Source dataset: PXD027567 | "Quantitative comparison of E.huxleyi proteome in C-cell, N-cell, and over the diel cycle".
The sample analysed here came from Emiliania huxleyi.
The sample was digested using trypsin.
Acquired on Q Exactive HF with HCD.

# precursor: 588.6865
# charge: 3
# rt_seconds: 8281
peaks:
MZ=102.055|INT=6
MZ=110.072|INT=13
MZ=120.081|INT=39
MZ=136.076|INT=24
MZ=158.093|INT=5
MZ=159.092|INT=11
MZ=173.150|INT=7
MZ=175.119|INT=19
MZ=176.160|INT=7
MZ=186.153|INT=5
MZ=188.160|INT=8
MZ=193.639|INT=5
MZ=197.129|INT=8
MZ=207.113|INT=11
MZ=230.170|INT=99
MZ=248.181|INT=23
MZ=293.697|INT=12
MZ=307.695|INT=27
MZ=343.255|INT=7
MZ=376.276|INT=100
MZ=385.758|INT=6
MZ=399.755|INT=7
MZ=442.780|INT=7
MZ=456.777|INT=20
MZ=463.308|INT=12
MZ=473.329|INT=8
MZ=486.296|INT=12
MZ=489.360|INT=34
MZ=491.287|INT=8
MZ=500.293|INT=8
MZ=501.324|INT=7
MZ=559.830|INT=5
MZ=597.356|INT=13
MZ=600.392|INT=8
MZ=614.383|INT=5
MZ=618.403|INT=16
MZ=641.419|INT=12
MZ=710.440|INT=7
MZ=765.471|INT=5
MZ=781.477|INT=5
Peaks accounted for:
- y1 +K[+229.1629], 376.28
- y2 +L, 489.36
- y3 +E, 618.40
- y4 +F, 765.47
- b1 2+ +[+229.1629]-R, 193.64
- b3 +VE, 614.38
- b3 2+, 307.70
- b5 2+ +LA, 399.76
- b6 2+ +N, 456.78
- b7 2+ +S, 500.29
- y3-H2O, 600.39
- b3-NH3, 597.36
- b4-NH3, 710.44
- b5-NH3, 781.48
- b7-H2O 2+, 491.29
- imm E, 102.06
- imm F, 120.08
- cleaved tag, 230.17
Peptide matches:
1) [+229.1629]-RVELANSFELK[+229.1629] [0.99]
Molecular formula: C74[13C]8H136N18[15N]2O22
Monoisotopic mass: 1763.0347 Da
Mass error: +1.7 ppm
Cleavages seen: 8 of 10
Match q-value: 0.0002